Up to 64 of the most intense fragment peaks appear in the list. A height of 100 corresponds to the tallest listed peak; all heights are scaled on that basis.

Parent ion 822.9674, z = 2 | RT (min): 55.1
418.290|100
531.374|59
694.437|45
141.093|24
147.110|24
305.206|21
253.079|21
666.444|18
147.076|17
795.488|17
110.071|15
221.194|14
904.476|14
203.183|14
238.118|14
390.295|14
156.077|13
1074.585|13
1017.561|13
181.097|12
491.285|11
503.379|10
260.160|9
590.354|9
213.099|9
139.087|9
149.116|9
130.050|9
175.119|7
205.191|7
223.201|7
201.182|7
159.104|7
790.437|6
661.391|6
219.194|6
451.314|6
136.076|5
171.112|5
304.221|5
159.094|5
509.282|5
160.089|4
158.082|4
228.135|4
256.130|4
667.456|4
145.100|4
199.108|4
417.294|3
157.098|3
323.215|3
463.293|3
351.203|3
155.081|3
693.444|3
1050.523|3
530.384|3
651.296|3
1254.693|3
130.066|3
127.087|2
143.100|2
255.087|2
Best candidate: [iTRAQ8plex]-WVAENLGPTLLQ (prob. 99%)
Modified residues: an iTRAQ 8-plex tag on the N-terminus
Explained intensity: 17%
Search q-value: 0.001
Measured neutral mass: 1643.920 Da
Specificity: one end was not made by the enzyme
Matched peaks: 130.05 y1-NH3, 147.08 y1, 159.09 imm W, 260.16 y2, 463.29 a1, 491.29 b1, 590.35 b2, 661.39 b3, 790.44 b4, 904.48 b5, 1017.56 b6, 1074.59 b7, 1254.69 b9-H2O

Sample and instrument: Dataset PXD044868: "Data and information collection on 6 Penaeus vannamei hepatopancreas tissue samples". The sample under study is from Penaeus vannamei. Experimental condition: material: hepatopancreas; treatment: white spot syndrome virus infection; time: 12 h post infection. Digestion: trypsin. Run on Q Exactive HF.